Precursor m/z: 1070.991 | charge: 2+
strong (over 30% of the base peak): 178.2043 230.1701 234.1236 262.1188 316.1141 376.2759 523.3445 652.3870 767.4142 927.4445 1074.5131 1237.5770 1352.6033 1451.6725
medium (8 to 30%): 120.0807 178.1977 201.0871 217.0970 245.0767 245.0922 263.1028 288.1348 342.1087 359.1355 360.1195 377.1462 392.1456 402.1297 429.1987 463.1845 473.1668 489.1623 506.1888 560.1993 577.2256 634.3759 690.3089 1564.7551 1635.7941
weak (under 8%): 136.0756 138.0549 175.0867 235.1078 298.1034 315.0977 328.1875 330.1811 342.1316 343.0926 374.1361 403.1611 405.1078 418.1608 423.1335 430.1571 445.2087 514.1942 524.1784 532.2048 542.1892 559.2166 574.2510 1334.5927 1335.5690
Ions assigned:
imm. F 120.0807
imm. Y 136.0756
int(EA) 201.0871
intact tag 230.1701
a2 234.1236
int(FD-CO) 235.1078
int(DE) 245.0767
b2-NH3 245.0922
b2 262.1188
int(FD) 263.1028
int(DEA-H2O) 298.1034
int(DEA) 316.1141
int(LVD) 328.1875
b3-H2O 359.1355
b3-NH3 360.1195
int(FDE-H2O) 374.1361
y1 376.2759
b3 377.1462
int(FDE) 392.1456
int(C[Carbamidomethyl]DE) 405.1078
int(FC[Carbamidomethyl]D) 423.1335
int(DEAL) 429.1987
int(FDEA) 463.1845
b4-NH3 489.1623
b4 506.1888
y2 523.3445
b5-H2O 559.2166
b5-NH3 560.1993
b5 577.2256
y3-H2O 634.3759
y3 652.3870
b6 690.3089
y4 767.4142
y5 927.4445
y6 1074.5131
y7 1237.5770
y8-H2O 1334.5927
y8-NH3 1335.5690
y8 1352.6033
y9 1451.6725
y10 1564.7551
y11 1635.7941
Likeliest peptide: NFDEALVDYFC[Carbamidomethyl]DEFK[TMT6plex]
Estimated confidence: 99%
PTMs: carbamidomethylation on C11 and a TMT 6/10/11-plex tag on K15 | Molecular formula: C95[13C]4H138N19[15N]O31S | Monoisotopic mass: 2139.9662 Da | Share of listed intensity explained: 82% | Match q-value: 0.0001 | Protein's organism: Mus musculus | Precursor neutral mass: 2139.967 Da | Residues the ladder does not order: N1-F2

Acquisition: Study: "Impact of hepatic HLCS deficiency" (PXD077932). The sample was obtained from Mus musculus. Recorded for this sample: run type: fraction series; material: liver; genotype: Hlcs floxed; time: 24 h fasted; tmt mix: eGFP-injected control and iCre-injected Hlcs liver knockout; fraction: 19. Enzyme: trypsin. MS instrument: Orbitrap Fusion Lumos | fragmentation: HCD.